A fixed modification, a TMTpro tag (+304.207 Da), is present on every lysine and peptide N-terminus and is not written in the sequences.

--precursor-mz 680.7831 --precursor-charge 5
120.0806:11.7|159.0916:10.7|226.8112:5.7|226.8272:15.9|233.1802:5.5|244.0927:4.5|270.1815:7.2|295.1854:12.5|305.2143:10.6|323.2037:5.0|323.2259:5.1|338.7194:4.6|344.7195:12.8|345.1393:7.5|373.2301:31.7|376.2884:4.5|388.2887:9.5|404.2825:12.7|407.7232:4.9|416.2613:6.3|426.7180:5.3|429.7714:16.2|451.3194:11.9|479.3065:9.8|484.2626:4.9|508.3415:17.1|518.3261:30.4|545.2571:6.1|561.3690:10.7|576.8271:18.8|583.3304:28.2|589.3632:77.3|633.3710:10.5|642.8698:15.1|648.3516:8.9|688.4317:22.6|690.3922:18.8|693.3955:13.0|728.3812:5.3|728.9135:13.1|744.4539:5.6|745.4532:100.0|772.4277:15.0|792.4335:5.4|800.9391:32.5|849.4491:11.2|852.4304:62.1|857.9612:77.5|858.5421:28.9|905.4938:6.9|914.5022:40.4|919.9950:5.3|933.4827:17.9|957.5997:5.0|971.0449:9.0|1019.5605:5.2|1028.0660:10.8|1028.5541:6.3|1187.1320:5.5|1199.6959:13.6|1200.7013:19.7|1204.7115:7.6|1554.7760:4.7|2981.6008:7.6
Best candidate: VNAVGLVASTENLINGSATKPGDVHTAR
Est. probability: 0.99
Calculated mass: 3398.8767 Da | Bond coverage: 19 of 27 | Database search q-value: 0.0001 | Taxon: Bdellovibrio bacteriovorus | Residues whose order the peaks leave open: A8-E11, P21-D23, H25-R28
Peak labels:
| m/z | ion |
|---|---|
| 745.45 | b5 |
| 857.96 | y14(2+) |
| 589.36 | b3 |
| 852.43 | y8 |
| 914.50 | y15(2+) |
| 800.94 | y13(2+) |
| 518.33 | b2 |
| 858.54 | b6 |
| 583.33 | y5 |
| 688.43 | b4 |
| 1200.70 | b10-17 M+1 |
| 642.87 | y9(2+) |
| 772.43 | y12(2+) |
| 1199.70 | b10-17 |
| 728.91 | y11(2+) |
| 693.40 | y10(2+) |
| 404.28 | b1 |
| 849.45 | y14-17(2+) |
| 1028.07 | y17(2+) |
| 561.37 | a3 |
| 305.21 | intact tag |
| 971.04 | y16(2+) |
| 345.14 | internal-TEN |
| 270.18 | internal-VGL |
| 905.49 | y15-18(2+) |
| 792.43 | y13-17(2+) |
| 426.72 | y8(2+) |
| 1019.56 | y17-17(2+) |
| 957.60 | b7 |
| 484.26 | y4 |
| 244.09 | internal-EN |
| 376.29 | a1 |

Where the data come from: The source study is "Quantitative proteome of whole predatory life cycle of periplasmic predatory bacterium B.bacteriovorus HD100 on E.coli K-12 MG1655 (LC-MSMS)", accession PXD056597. The biological material was derived from Bdellovibrio bacteriovorus HD100. Recorded for this sample: strain: HD100 and K-12 MG1655; material: cell pellet; genotype: wild type; medium: Ca/HEPES buffer. The peptides result from digestion with trypsin. Instrument of acquisition: Orbitrap Fusion Lumos.